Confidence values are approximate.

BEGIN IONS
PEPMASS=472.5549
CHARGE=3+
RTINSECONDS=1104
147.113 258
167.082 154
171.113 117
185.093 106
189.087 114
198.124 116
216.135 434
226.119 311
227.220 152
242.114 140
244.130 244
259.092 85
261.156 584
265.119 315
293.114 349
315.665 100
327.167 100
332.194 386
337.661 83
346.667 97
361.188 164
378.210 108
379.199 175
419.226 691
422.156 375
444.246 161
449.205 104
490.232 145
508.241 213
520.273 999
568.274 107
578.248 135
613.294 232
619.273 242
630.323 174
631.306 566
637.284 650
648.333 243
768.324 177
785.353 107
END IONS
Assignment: SKYEEMQTSANK
ID confidence: very high
Modifications: none; Formula: C58H94N16O23S; Theoretical neutral mass: 1414.6398 Da; Error: +2.1 ppm; Protein: Keratin, type II cytoskeletal 8 (krt8, Q6NWF6); Protein positions: 308-319; Protein's organism: Danio rerio; Neutral mass: 1414.643 Da; Order taken from the database: S1-K2
Explained peaks:
m/z 520.273: y5
m/z 419.226: y4
m/z 637.284: b5
m/z 261.156: y2
m/z 631.306: y6-NH3
m/z 216.135: b2
m/z 332.194: y3
m/z 422.156: int(YEE)
m/z 293.114: int(YE)
m/z 265.119: int(YE-CO)
m/z 147.113: y1
m/z 244.130: y2-NH3
m/z 648.333: y6
m/z 619.273: b5-H2O
m/z 508.241: b4
m/z 768.324: b6
m/z 379.199: b3
m/z 630.323: y6-H2O
m/z 361.188: b3-H2O
m/z 490.232: b4-H2O
m/z 198.124: b2-H2O
m/z 189.087: int(TS)
m/z 315.665: y6-H2O++
m/z 259.092: int(EE)

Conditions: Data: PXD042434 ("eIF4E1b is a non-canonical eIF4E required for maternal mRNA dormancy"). Sample origin: Danio rerio. Proteolytic enzyme: trypsin. The spectra were recorded with HCD fragmentation.